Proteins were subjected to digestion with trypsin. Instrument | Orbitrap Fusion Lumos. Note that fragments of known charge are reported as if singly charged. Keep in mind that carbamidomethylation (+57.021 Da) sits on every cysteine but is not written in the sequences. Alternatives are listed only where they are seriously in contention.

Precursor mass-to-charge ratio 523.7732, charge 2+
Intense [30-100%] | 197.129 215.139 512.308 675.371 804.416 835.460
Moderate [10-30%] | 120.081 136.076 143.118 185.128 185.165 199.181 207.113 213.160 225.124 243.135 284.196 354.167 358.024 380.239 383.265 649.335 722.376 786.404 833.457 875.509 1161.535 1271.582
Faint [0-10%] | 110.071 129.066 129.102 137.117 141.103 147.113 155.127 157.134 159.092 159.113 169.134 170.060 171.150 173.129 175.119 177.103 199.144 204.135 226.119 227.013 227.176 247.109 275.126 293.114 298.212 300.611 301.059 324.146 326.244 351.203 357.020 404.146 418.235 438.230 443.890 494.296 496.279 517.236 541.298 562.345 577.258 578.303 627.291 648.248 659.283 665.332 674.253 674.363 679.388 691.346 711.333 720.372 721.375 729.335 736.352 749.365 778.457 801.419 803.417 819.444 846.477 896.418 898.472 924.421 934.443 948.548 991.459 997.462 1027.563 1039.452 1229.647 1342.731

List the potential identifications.
EIEYEVVR(+10.01)
Posterior probability: 99%

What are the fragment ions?
y1 at 185.128 | y2 at 284.196 | y3 at 383.265 | y4 at 512.308 | y5 at 675.371 | y6 at 804.416 | b2 at 243.135 | y4-18 at 494.296 | y6-18 at 786.404 | b2-18 at 225.124 | b3-18 at 354.167 | b4-18 at 517.236 | a2 at 215.139 | immonium Y at 136.076

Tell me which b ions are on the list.
b2.

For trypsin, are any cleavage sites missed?
No, none.